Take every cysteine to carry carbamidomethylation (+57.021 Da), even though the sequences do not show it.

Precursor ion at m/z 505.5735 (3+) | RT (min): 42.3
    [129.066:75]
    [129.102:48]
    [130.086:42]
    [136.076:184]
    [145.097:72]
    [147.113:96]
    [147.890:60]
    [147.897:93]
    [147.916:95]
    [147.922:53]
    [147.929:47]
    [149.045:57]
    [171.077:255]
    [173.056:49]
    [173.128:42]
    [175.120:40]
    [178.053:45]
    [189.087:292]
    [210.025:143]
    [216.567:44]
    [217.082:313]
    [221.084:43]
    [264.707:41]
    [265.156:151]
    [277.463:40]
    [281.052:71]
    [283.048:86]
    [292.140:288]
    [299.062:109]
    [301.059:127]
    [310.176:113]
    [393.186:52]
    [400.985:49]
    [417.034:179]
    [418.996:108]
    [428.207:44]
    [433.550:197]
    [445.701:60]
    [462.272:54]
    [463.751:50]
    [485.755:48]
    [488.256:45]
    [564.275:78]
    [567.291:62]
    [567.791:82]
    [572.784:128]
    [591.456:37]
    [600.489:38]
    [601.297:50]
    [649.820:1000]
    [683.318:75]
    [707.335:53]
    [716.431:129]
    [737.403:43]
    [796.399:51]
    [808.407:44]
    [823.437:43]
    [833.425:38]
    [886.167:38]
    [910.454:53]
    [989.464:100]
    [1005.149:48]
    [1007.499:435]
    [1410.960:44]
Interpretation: TDPGHPNICNVYK (very high)
Precursor mass error: +0.2 ppm
Explained intensity: 52%
Backbone bonds with an ion: 10 of 12
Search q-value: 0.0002
Source protein: Tryptophan--tRNA ligase (trpS, A0A916KNI5)
Location: 226-238
Stretches of unproven order: C9-V11
Assigned peaks:
649.820  y11^2
1007.499  y8
217.082  b2
189.087  a2
292.140  internal PGH
433.550  y11^3
136.076  Imm-Y
572.784  y9^2
310.176  y2
147.113  y1
564.275  y9-17^2
683.318  y5
707.335  y12^2
910.454  y7
796.399  y6
601.297  y10^2
129.102  y1-18
130.086  y1-17

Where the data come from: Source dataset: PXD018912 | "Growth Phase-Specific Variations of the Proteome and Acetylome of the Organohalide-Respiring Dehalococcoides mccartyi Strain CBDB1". The biological material was derived from Dehalococcoides mccartyi CBDB1. The peptides result from digestion with trypsin.